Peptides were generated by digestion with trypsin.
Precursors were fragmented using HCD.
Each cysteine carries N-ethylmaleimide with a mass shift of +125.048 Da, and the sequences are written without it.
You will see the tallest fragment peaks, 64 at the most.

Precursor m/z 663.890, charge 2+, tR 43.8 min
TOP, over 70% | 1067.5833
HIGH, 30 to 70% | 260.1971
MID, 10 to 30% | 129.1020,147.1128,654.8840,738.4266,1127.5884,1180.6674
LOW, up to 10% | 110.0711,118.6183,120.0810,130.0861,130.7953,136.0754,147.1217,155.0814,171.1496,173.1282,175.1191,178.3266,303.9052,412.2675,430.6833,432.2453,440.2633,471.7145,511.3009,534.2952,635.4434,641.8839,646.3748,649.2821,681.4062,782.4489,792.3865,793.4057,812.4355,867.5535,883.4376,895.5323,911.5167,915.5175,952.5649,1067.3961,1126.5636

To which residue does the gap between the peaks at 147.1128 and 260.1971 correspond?
A gap of 113.0843 fits leucine or isoleucine (L/I), residue mass 113.0841.

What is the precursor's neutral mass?
The calculation (m/z − 1.00728) × 2 returns 1325.765 Da.

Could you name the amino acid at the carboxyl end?
That is lysine (K).

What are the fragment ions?
1067.5833: b11, 260.1971: y2, 1180.6674: b12, 147.1128: y1, 654.8840: precursor-18(2+), 129.1020: y1-18, 915.5175: y9, 130.0861: y1-17, 534.2952: b11(2+), 895.5323: b9, 782.4489: b8, 432.2453: y4, 412.2675: b4, 681.4062: b7, 646.3748: y6, 952.5649: b10

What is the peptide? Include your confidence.
LAARPTATIGDLK [secure, 99%]

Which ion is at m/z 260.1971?
m/z 260.1971 is identified as y2, representing the last 2 residues (LK), charge 1+.

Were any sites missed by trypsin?
There are none.

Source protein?
RHTO0S13e04720g1_1 (RHTO0S_13e04720g, A0A061BGI4, Rhodotorula toruloides), residues 89 to 101 (shared; other genes: 1).